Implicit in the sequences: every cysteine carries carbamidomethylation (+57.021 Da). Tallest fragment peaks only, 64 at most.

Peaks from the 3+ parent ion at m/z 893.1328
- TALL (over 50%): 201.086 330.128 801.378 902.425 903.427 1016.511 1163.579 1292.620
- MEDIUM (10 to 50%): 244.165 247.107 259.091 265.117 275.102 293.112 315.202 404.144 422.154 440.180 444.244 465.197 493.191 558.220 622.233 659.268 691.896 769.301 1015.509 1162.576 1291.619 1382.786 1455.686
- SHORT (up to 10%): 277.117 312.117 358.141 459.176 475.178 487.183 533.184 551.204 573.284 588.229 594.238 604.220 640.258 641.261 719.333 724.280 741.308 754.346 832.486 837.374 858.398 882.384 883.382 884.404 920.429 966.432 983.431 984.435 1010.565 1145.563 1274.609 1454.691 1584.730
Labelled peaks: 640.258 = b7-H2O, 691.896 = y13(2+), 832.486 = y16(2+), 1010.565 = y20(2+), 1382.786 = y13
Proposed sequence: DTGPATDPTGTPALPPLGATNLHPIPR, 0.60
Looks chimeric with: AEEYEFLTPMEEAPK/2 at m/z 892.40, with 201.086 = b2, 244.165 = y2, 315.202 = y3, 330.128 = b3, 444.244 = y4, 493.191 = b4, 573.284 = y5, 622.233 = b5, 769.301 = b6, 801.378 = y7, 882.384 = b7, 902.425 = y8, 983.431 = b8, 1015.509 = y9, 1162.576 = y10, 1291.619 = y11, 1454.691 = y12

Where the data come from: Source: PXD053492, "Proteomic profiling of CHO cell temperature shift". Sample from Cricetulus griseus. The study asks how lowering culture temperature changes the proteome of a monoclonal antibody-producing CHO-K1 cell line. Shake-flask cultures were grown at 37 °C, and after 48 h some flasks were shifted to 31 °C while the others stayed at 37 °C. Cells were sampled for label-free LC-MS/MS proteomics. The sample: strain: CHO-K1 (monoclonal antibody producing); material: cells; medium: SFM-II; treatment: temperature shift to 31 °C. Digest: trypsin. Instrument used: Orbitrap Eclipse. Fragmentation used: HCD.